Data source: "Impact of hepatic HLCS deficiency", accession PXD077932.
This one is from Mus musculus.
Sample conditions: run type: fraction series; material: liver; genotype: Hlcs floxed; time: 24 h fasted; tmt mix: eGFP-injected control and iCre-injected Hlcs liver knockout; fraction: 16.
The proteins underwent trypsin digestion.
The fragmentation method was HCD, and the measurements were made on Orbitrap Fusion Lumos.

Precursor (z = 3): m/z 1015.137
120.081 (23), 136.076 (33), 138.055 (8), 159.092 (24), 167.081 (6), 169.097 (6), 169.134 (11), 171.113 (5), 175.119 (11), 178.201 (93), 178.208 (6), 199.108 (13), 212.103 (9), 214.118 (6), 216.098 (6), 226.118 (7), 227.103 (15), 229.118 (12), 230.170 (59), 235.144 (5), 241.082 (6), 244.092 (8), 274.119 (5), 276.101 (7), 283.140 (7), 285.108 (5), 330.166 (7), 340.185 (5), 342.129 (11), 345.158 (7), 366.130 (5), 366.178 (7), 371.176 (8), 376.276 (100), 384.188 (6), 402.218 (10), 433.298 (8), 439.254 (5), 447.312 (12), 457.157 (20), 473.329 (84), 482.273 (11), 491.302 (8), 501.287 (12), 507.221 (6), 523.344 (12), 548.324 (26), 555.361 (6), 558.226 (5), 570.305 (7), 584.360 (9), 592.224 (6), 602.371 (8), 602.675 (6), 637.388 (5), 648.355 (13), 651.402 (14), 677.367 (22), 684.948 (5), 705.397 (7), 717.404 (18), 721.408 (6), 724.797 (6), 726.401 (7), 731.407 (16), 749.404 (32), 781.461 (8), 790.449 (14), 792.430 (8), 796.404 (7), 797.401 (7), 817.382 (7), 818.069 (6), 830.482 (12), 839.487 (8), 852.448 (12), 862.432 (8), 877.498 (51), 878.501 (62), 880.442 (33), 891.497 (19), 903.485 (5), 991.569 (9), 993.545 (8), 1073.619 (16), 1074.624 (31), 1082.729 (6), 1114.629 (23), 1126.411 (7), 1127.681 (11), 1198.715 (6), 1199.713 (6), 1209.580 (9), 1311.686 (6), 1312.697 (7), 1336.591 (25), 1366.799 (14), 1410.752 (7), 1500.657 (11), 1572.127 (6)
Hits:
1) [TMT6plex]-GDVFTMPEDDYWSYDYVEEPK[TMT6plex] | confident
Modifications: a TMT 6/10/11-plex tag on the N-terminus and a TMT 6/10/11-plex tag on K21
Calculated monoisotopic mass: 3042.3887 Da
Intensity explained: 39%
Cleavages seen: 12 of 20
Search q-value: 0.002
Taxon: Mus musculus
Measured neutral mass: 3042.389 Da
Peak annotations:
- 376.276: y1
- 473.329: y2
- 230.170: whole tag
- 880.442: b6
- 136.076: Imm-Y
- 749.404: b5
- 1336.591: b10
- 159.092: Imm-W
- 120.081: Imm-F
- 457.157: internal-PEDD
- 731.407: y4
- 648.355: b4
- 852.448: a6
- 830.482: y5
- 501.287: b3
- 342.129: internal-PED
- 402.218: b2
- 584.360: y3-18
- 862.432: b6-18
- 993.545: y6
- 602.371: y3
- 721.408: a5
- 366.130: internal-SYD